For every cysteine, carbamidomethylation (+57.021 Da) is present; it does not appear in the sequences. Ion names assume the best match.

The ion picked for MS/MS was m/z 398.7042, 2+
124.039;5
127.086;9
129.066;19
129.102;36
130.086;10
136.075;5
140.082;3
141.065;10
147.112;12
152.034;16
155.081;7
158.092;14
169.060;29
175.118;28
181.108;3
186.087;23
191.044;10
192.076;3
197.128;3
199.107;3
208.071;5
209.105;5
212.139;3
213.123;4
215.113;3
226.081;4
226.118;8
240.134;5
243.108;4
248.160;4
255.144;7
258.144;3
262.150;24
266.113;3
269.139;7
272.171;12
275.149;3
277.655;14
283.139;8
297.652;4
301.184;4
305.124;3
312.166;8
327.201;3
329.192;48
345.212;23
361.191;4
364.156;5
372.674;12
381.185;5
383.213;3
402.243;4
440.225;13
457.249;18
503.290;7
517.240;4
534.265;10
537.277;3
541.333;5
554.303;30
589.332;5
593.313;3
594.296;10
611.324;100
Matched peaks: 127.086 is internal GP-CO | 155.081 is internal GP | 158.092 is a2 | 169.060 is b2-NH3 | 175.118 is y1 | 186.087 is b2 | 215.113 is a3 | 226.081 is b3-NH3 | 226.118 is internal PQ | 243.108 is b3 | 255.144 is y2-NH3 | 269.139 is y5-NH3++ | 272.171 is y2 | 277.655 is y5++ | 283.139 is internal QGP | 297.652 is y6-NH3++ | 312.166 is y3-NH3 | 329.192 is y3 | 440.225 is y4-NH3 | 457.249 is y4 | 537.277 is y5-NH3 | 554.303 is y5 | 594.296 is y6-NH3 | 611.324 is y6
Candidate peptides:
  GQGPQGPR	confident
Theoretical neutral mass: 795.3987 Da | Intensity explained: 58% | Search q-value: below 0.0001 | Source protein: Probable threonine protease PRSS50 (Prss50, Q8BLH5) | Species: Mus musculus | Precursor neutral mass: 795.394 Da | Order not shown by the fragments: G1-Q2

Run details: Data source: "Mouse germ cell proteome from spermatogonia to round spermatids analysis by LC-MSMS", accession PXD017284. Organism of origin: Mus musculus. Recorded for this sample: material: male germ cells; fraction: fraction 1. Digestion: trypsin. The spectra come from Q Exactive HF, and fragmentation was by HCD.